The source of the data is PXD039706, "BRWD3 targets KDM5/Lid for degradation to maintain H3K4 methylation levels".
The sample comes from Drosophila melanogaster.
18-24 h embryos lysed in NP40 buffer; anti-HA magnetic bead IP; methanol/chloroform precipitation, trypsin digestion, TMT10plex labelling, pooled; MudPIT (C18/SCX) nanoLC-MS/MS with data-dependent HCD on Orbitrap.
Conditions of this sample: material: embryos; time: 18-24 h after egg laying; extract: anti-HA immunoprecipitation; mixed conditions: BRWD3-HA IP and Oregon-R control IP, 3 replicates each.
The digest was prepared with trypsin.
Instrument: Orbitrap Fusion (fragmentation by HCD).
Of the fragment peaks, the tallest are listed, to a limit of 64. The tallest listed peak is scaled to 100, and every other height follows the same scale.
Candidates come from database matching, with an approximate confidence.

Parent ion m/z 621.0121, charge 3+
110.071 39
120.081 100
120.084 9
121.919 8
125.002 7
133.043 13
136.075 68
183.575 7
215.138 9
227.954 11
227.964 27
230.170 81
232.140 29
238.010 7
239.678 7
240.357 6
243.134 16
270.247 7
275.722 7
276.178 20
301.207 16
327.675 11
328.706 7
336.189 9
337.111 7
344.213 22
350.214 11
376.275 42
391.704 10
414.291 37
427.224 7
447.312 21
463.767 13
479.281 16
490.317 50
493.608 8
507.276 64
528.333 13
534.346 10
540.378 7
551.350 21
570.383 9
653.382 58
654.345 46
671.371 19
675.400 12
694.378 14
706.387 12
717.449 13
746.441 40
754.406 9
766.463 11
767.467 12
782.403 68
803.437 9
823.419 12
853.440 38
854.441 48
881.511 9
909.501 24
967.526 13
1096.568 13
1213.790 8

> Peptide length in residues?
11 residues long.

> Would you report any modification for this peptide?
Yes. On the peptide: a TMT 6/10/11-plex tag on the N-terminus and a TMT 6/10/11-plex tag on K11.

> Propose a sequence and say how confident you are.
1. (tmt)-NYFQALELYNK(tmt)	confident

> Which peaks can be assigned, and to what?
imm. F	120.08
imm. Y	136.08
LE-CO internal	215.14
intact tag	230.17
LE internal	243.13
b1	344.21
y1	376.28
a2	479.28
y2	490.32
b2	507.28
y3	653.38
b3	654.35
a4	754.41
y4	766.46
b4	782.40
b5	853.44

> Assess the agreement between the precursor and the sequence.
A theoretical m/z of 621.0135 puts the error at -2.3 ppm.

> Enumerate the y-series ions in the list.
y1, y2, y3 and y4.

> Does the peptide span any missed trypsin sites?
None present.

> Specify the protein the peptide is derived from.
Protein-lysine N-methyltransferase SMYD4 (Smyd4-4, Q7KMH5), residues 85 to 95; the same sequence is also encoded elsewhere (other genes: 1).